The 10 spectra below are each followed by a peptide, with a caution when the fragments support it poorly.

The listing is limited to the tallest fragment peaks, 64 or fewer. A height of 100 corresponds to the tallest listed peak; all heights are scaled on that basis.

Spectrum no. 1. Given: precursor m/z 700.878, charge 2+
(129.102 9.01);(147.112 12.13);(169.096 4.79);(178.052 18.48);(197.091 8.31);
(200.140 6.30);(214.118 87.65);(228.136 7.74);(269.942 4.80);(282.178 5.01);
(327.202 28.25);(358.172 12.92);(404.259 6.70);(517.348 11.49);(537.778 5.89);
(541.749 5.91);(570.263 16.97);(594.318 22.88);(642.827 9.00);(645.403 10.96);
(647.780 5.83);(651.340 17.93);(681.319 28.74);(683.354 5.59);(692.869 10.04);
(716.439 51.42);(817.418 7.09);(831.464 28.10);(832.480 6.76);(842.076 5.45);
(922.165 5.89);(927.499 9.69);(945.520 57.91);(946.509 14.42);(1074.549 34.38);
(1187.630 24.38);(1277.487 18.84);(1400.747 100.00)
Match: VNLENN[Deamidated]AQITRK
Est. probability: 0.99
Identified fragments:
(129.102 9.01) <y(1)-18>;(147.112 12.13) <y(1)>;(169.096 4.79) <?>;(178.052 18.48) <?>;(197.091 8.31) <b(2)-17>;
(200.140 6.30) <internal-NL-28>;(214.118 87.65) <b(2)>;(228.136 7.74) <internal-NL>;(269.942 4.80) <?>;(282.178 5.01) <?>;
(327.202 28.25) <b(3)>;(358.172 12.92) <?>;(404.259 6.70) <y(3)>;(517.348 11.49) <y(4)>;(537.778 5.89) <y(9)^2>;
(541.749 5.91) <?>;(570.263 16.97) <?>;(594.318 22.88) <y(10)^2>;(642.827 9.00) <y(11)-17^2>;(645.403 10.96) <y(5)>;
(647.780 5.83) <?>;(651.340 17.93) <y(11)^2>;(681.319 28.74) <?>;(683.354 5.59) <?>;(692.869 10.04) <?>;
(716.439 51.42) <y(6)>;(817.418 7.09) <?>;(831.464 28.10) <y(7)>;(832.480 6.76) <?>;(842.076 5.45) <?>;
(922.165 5.89) <?>;(927.499 9.69) <y(8)-18>;(945.520 57.91) <?>;(946.509 14.42) <?>;(1074.549 34.38) <y(9)>;
(1187.630 24.38) <y(10)>;(1277.487 18.84) <?>;(1400.747 100.00) <parent>

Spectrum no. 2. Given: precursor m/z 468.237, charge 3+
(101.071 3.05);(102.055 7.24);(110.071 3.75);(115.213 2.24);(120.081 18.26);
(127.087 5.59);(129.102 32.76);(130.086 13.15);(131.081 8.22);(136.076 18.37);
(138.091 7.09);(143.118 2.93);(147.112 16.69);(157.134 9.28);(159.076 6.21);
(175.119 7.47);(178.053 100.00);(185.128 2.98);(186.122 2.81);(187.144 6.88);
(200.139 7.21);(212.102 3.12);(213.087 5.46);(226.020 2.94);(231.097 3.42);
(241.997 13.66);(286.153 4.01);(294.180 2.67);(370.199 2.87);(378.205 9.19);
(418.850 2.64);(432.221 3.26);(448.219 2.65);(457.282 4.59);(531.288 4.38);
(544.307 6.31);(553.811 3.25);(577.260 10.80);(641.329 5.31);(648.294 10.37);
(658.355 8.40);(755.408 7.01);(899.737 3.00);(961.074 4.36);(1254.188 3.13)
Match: KN[Deamidated]GFEAPNSPNVK
Est. probability: 0.95
Identified fragments:
(101.071 3.05) <?>;(102.055 7.24) <imm E>;(110.071 3.75) <?>;(115.213 2.24) <?>;(120.081 18.26) <imm F>;
(127.087 5.59) <?>;(129.102 32.76) <y(1)-18>;(130.086 13.15) <y(1)-17>;(131.081 8.22) <?>;(136.076 18.37) <?>;
(138.091 7.09) <?>;(143.118 2.93) <?>;(147.112 16.69) <y(1)>;(157.134 9.28) <?>;(159.076 6.21) <?>;
(175.119 7.47) <?>;(178.053 100.00) <?>;(185.128 2.98) <?>;(186.122 2.81) <?>;(187.144 6.88) <?>;
(200.139 7.21) <?>;(212.102 3.12) <?>;(213.087 5.46) <?>;(226.020 2.94) <?>;(231.097 3.42) <?>;
(241.997 13.66) <?>;(286.153 4.01) <?>;(294.180 2.67) <?>;(370.199 2.87) <?>;(378.205 9.19) <y(7)^2>;
(418.850 2.64) <?>;(432.221 3.26) <?>;(448.219 2.65) <b(4)>;(457.282 4.59) <y(4)>;(531.288 4.38) <?>;
(544.307 6.31) <y(5)>;(553.811 3.25) <?>;(577.260 10.80) <b(5)>;(641.329 5.31) <y(6)-17>;(648.294 10.37) <b(6)>;
(658.355 8.40) <y(6)>;(755.408 7.01) <y(7)>;(899.737 3.00) <?>;(961.074 4.36) <?>;(1254.188 3.13) <?>

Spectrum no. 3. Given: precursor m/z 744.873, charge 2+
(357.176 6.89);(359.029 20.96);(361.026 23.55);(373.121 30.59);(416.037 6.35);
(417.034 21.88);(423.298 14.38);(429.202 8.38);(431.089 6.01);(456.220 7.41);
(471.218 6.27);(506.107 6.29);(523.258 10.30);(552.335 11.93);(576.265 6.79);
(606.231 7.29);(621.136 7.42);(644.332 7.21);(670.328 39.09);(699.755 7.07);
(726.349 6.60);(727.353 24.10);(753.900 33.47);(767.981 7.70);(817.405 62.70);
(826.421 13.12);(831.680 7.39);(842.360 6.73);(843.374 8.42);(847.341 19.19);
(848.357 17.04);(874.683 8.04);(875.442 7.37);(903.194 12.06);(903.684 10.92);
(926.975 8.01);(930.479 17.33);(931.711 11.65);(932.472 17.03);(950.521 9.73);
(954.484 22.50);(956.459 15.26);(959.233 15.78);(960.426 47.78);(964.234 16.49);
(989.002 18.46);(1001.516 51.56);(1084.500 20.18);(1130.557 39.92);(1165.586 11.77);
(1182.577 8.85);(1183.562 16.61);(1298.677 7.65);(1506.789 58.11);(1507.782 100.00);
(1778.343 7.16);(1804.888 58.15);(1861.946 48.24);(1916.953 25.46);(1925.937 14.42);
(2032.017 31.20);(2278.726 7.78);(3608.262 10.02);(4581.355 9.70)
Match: DAGLEALFFQYGR selected as M+2
Est. probability: 0.99
Identified fragments:
(357.176 6.89) <b(4)>;(359.029 20.96) <?>;(361.026 23.55) <?>;(373.121 30.59) <?>;(416.037 6.35) <?>;
(417.034 21.88) <?>;(423.298 14.38) <?>;(429.202 8.38) <?>;(431.089 6.01) <?>;(456.220 7.41) <?>;
(471.218 6.27) <?>;(506.107 6.29) <?>;(523.258 10.30) <y(4)>;(552.335 11.93) <?>;(576.265 6.79) <?>;
(606.231 7.29) <?>;(621.136 7.42) <?>;(644.332 7.21) <?>;(670.328 39.09) <?>;(699.755 7.07) <?>;
(726.349 6.60) <?>;(727.353 24.10) <?>;(753.900 33.47) <?>;(767.981 7.70) <?>;(817.405 62.70) <b(8)>;
(826.421 13.12) <?>;(831.680 7.39) <?>;(842.360 6.73) <?>;(843.374 8.42) <?>;(847.341 19.19) <?>;
(848.357 17.04) <?>;(874.683 8.04) <?>;(875.442 7.37) <?>;(903.194 12.06) <?>;(903.684 10.92) <?>;
(926.975 8.01) <?>;(930.479 17.33) <y(7)>;(931.711 11.65) <?>;(932.472 17.03) <?>;(950.521 9.73) <?>;
(954.484 22.50) <?>;(956.459 15.26) <?>;(959.233 15.78) <?>;(960.426 47.78) <?>;(964.234 16.49) <?>;
(989.002 18.46) <?>;(1001.516 51.56) <y(8)>;(1084.500 20.18) <?>;(1130.557 39.92) <y(9)>;(1165.586 11.77) <?>;
(1182.577 8.85) <?>;(1183.562 16.61) <?>;(1298.677 7.65) <?>;(1506.789 58.11) <?>;(1507.782 100.00) <?>;
(1778.343 7.16) <?>;(1804.888 58.15) <?>;(1861.946 48.24) <?>;(1916.953 25.46) <?>;(1925.937 14.42) <?>;
(2032.017 31.20) <?>;(2278.726 7.78) <?>;(3608.262 10.02) <?>;(4581.355 9.70) <?>

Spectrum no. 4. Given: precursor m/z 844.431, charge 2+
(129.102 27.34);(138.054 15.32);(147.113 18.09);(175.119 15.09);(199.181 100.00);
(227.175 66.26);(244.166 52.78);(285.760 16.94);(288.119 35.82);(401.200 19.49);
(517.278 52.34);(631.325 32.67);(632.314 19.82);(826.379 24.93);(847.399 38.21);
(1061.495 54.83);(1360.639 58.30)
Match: LLTADIDVTNN[Deamidated]SWPK
Est. probability: 0.60
Lower-ranked matches: LLTADIDVTN[Deamidated]NSWPK [0.40]
Same sequence; the site is what is uncertain.
Identified fragments (best match):
(129.102 27.34) <y(1)-18>;(138.054 15.32) <?>;(147.113 18.09) <y(1)>;(175.119 15.09) <?>;(199.181 100.00) <a(2)>;
(227.175 66.26) <b(2)>;(244.166 52.78) <y(2)>;(285.760 16.94) <?>;(288.119 35.82) <internal-TAD>;(401.200 19.49) <?>;
(517.278 52.34) <y(4)>;(631.325 32.67) <?>;(632.314 19.82) <y(5)>;(826.379 24.93) <?>;(847.399 38.21) <y(7)>;
(1061.495 54.83) <y(9)>;(1360.639 58.30) <y(12)>

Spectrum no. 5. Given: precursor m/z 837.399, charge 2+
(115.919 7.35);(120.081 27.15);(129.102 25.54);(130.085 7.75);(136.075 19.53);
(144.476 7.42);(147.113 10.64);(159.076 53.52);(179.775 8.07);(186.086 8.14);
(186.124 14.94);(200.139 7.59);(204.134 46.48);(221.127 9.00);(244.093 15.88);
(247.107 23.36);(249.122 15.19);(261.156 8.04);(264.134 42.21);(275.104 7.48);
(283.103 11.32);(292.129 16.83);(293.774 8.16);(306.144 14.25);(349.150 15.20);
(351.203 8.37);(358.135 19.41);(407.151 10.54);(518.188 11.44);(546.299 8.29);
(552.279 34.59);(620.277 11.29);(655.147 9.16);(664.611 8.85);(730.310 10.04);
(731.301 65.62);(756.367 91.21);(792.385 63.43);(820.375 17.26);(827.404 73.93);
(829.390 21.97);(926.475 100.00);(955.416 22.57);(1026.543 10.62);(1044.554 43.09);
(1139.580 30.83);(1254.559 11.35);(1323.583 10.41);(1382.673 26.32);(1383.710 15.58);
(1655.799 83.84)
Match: QYGE[Carbamidomethyl]NVVAGFSNFGK
Est. probability: 0.75
Identified fragments:
(115.919 7.35) <?>;(120.081 27.15) <imm F>;(129.102 25.54) <y(1)-18>;(130.085 7.75) <y(1)-17>;(136.075 19.53) <imm Y>;
(144.476 7.42) <?>;(147.113 10.64) <y(1)>;(159.076 53.52) <?>;(179.775 8.07) <?>;(186.086 8.14) <?>;
(186.124 14.94) <y(2)-18>;(200.139 7.59) <?>;(204.134 46.48) <y(2)>;(221.127 9.00) <?>;(244.093 15.88) <internal-GE[Carbamidomethyl]>;
(247.107 23.36) <?>;(249.122 15.19) <?>;(261.156 8.04) <?>;(264.134 42.21) <a(2)>;(275.104 7.48) <b(2)-17>;
(283.103 11.32) <?>;(292.129 16.83) <b(2)>;(293.774 8.16) <?>;(306.144 14.25) <?>;(349.150 15.20) <b(3)>;
(351.203 8.37) <y(3)>;(358.135 19.41) <internal-GE[Carbamidomethyl]N>;(407.151 10.54) <?>;(518.188 11.44) <b(4)-17>;(546.299 8.29) <?>;
(552.279 34.59) <y(5)>;(620.277 11.29) <?>;(655.147 9.16) <?>;(664.611 8.85) <?>;(730.310 10.04) <b(6)-18>;
(731.301 65.62) <b(6)-17>;(756.367 91.21) <y(7)>;(792.385 63.43) <?>;(820.375 17.26) <?>;(827.404 73.93) <y(8)>;
(829.390 21.97) <b(7)-18>;(926.475 100.00) <y(9)>;(955.416 22.57) <?>;(1026.543 10.62) <?>;(1044.554 43.09) <?>;
(1139.580 30.83) <y(11)>;(1254.559 11.35) <?>;(1323.583 10.41) <b(12)>;(1382.673 26.32) <y(13)>;(1383.710 15.58) <?>;
(1655.799 83.84) <?>

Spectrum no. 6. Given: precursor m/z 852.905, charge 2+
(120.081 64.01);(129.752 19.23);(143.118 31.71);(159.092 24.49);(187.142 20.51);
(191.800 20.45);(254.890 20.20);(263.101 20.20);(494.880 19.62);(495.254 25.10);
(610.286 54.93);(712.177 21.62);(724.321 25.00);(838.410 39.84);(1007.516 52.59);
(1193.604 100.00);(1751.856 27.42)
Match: SGFGYWGILNN[Deamidated]NAYK
Est. probability: 0.75
Lower-ranked matches: SGFGYWGILN[Deamidated]NNAYK [0.10]; SGFGYWGILNNN[Deamidated]AYK [0.05]
Same sequence; the site is what is uncertain.
Identified fragments (best match):
(120.081 64.01) <imm F>;(129.752 19.23) <?>;(143.118 31.71) <?>;(159.092 24.49) <imm W>;(187.142 20.51) <?>;
(191.800 20.45) <?>;(254.890 20.20) <?>;(263.101 20.20) <?>;(494.880 19.62) <?>;(495.254 25.10) <y(4)>;
(610.286 54.93) <y(5)>;(712.177 21.62) <?>;(724.321 25.00) <y(6)>;(838.410 39.84) <?>;(1007.516 52.59) <y(9)>;
(1193.604 100.00) <y(10)>;(1751.856 27.42) <?>

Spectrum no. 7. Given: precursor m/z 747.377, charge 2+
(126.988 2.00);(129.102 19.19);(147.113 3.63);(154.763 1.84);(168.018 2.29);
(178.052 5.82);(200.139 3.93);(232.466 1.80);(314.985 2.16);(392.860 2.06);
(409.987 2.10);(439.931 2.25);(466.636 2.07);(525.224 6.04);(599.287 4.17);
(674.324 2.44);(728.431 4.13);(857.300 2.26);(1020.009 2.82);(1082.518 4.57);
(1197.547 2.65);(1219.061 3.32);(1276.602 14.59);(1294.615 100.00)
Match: AKPN[Deamidated]GTHGANNANVK
Est. probability: 0.85
Identified fragments:
(126.988 2.00) <?>;(129.102 19.19) <y(1)-18>;(147.113 3.63) <y(1)>;(154.763 1.84) <?>;(168.018 2.29) <?>;
(178.052 5.82) <?>;(200.139 3.93) <b(2)>;(232.466 1.80) <?>;(314.985 2.16) <?>;(392.860 2.06) <?>;
(409.987 2.10) <?>;(439.931 2.25) <?>;(466.636 2.07) <?>;(525.224 6.04) <?>;(599.287 4.17) <y(12)^2>;
(674.324 2.44) <b(14)^2>;(728.431 4.13) <?>;(857.300 2.26) <?>;(1020.009 2.82) <?>;(1082.518 4.57) <y(11)>;
(1197.547 2.65) <y(12)>;(1219.061 3.32) <?>;(1276.602 14.59) <y(13)-18>;(1294.615 100.00) <y(13)>

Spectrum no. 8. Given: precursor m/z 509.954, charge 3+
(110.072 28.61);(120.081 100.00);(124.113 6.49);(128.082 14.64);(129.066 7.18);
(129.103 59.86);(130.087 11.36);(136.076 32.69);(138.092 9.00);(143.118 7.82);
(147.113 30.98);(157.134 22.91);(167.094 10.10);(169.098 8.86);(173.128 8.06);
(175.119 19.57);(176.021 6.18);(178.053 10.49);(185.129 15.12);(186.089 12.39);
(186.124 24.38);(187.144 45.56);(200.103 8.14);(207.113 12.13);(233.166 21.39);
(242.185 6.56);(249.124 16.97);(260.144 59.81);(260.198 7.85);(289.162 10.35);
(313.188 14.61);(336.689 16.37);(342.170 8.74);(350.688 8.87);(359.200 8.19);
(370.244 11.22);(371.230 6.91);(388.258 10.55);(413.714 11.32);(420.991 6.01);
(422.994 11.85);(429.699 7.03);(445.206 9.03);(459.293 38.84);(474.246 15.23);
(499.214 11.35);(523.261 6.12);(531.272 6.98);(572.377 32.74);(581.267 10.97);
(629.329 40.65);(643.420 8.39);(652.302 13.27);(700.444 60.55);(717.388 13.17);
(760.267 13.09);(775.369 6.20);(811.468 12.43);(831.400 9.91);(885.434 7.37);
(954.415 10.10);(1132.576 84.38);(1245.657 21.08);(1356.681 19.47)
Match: ALKSGD[Carbamidomethyl]AQGALAQLK
Est. probability: 0.45
Lower-ranked matches: ALK[Carbamidomethyl]SGDAQGALAQLK [0.20]; [Carbamidomethyl]-ALKSGDAQGALAQLK [0.10]
Same sequence; the site is what is uncertain.
Identified fragments (best match):
(110.072 28.61) <?>;(120.081 100.00) <?>;(124.113 6.49) <?>;(128.082 14.64) <?>;(129.066 7.18) <?>;
(129.103 59.86) <y(1)-18>;(130.087 11.36) <y(1)-17>;(136.076 32.69) <?>;(138.092 9.00) <?>;(143.118 7.82) <?>;
(147.113 30.98) <y(1)>;(157.134 22.91) <a(2)>;(167.094 10.10) <?>;(169.098 8.86) <?>;(173.128 8.06) <?>;
(175.119 19.57) <?>;(176.021 6.18) <?>;(178.053 10.49) <?>;(185.129 15.12) <b(2)>;(186.089 12.39) <?>;
(186.124 24.38) <?>;(187.144 45.56) <?>;(200.103 8.14) <?>;(207.113 12.13) <?>;(233.166 21.39) <?>;
(242.185 6.56) <y(2)-18>;(249.124 16.97) <?>;(260.144 59.81) <?>;(260.198 7.85) <y(2)>;(289.162 10.35) <?>;
(313.188 14.61) <internal-LAQ>;(336.689 16.37) <?>;(342.170 8.74) <b(7)-17^2>;(350.688 8.87) <b(7)^2>;(359.200 8.19) <?>;
(370.244 11.22) <y(3)-18>;(371.230 6.91) <y(3)-17>;(388.258 10.55) <y(3)>;(413.714 11.32) <?>;(420.991 6.01) <?>;
(422.994 11.85) <?>;(429.699 7.03) <?>;(445.206 9.03) <internal-KSGD[Carbamidomethyl]>;(459.293 38.84) <y(4)>;(474.246 15.23) <?>;
(499.214 11.35) <?>;(523.261 6.12) <?>;(531.272 6.98) <?>;(572.377 32.74) <y(5)>;(581.267 10.97) <?>;
(629.329 40.65) <b(6)>;(643.420 8.39) <y(6)>;(652.302 13.27) <?>;(700.444 60.55) <y(7)>;(717.388 13.17) <?>;
(760.267 13.09) <?>;(775.369 6.20) <?>;(811.468 12.43) <y(8)-17>;(831.400 9.91) <?>;(885.434 7.37) <b(9)>;
(954.415 10.10) <?>;(1132.576 84.38) <?>;(1245.657 21.08) <?>;(1356.681 19.47) <?>

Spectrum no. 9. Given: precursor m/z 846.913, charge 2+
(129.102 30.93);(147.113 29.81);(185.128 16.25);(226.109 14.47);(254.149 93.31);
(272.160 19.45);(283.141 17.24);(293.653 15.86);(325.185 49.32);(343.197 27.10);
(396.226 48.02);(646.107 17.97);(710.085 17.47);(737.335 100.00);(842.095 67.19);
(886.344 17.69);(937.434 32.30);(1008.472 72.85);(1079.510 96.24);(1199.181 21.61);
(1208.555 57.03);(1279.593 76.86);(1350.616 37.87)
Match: ASLAAAEAANNQD[Carbamidomethyl]YVK
Est. probability: 0.65
Identified fragments:
(129.102 30.93) <y(1)-18>;(147.113 29.81) <y(1)>;(185.128 16.25) <internal-LA>;(226.109 14.47) <?>;(254.149 93.31) <b(3)-18>;
(272.160 19.45) <b(3)>;(283.141 17.24) <?>;(293.653 15.86) <?>;(325.185 49.32) <b(4)-18>;(343.197 27.10) <b(4)>;
(396.226 48.02) <b(5)-18>;(646.107 17.97) <?>;(710.085 17.47) <?>;(737.335 100.00) <?>;(842.095 67.19) <?>;
(886.344 17.69) <?>;(937.434 32.30) <y(7)>;(1008.472 72.85) <y(8)>;(1079.510 96.24) <y(9)>;(1199.181 21.61) <?>;
(1208.555 57.03) <y(10)>;(1279.593 76.86) <y(11)>;(1350.616 37.87) <y(12)>

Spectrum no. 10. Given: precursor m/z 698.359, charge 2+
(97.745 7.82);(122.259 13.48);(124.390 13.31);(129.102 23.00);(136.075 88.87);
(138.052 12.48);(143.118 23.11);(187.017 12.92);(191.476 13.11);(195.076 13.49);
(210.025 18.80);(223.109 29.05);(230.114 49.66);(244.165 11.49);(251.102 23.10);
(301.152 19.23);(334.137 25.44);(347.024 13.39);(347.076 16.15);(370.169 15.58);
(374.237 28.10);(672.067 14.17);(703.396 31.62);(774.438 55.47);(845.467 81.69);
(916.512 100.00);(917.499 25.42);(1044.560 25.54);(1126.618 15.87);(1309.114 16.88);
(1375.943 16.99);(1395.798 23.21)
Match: YSTQAAAS[Formyl]ITNIK
Est. probability: 0.45
Lower-ranked matches: YSTQAAASIT[Formyl]NIK [0.40]
Same sequence; the site is what is uncertain.
Identified fragments (best match):
(97.745 7.82) <?>;(122.259 13.48) <?>;(124.390 13.31) <?>;(129.102 23.00) <y(1)-18>;(136.075 88.87) <imm Y>;
(138.052 12.48) <?>;(143.118 23.11) <?>;(187.017 12.92) <?>;(191.476 13.11) <?>;(195.076 13.49) <?>;
(210.025 18.80) <?>;(223.109 29.05) <a(2)>;(230.114 49.66) <internal-TQ>;(244.165 11.49) <?>;(251.102 23.10) <b(2)>;
(301.152 19.23) <internal-TQA>;(334.137 25.44) <b(3)-18>;(347.024 13.39) <?>;(347.076 16.15) <?>;(370.169 15.58) <?>;
(374.237 28.10) <y(3)>;(672.067 14.17) <?>;(703.396 31.62) <y(6)>;(774.438 55.47) <y(7)>;(845.467 81.69) <y(8)>;
(916.512 100.00) <y(9)>;(917.499 25.42) <?>;(1044.560 25.54) <y(10)>;(1126.618 15.87) <?>;(1309.114 16.88) <?>;
(1375.943 16.99) <?>;(1395.798 23.21) <?>

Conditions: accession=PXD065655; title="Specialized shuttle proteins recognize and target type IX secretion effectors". The sample derives from Flavobacterium johnsoniae. Digestion: trypsin. Spectra were acquired on Q Exactive Plus. Fragments with a clear isotope pattern were recalculated as singly charged ions.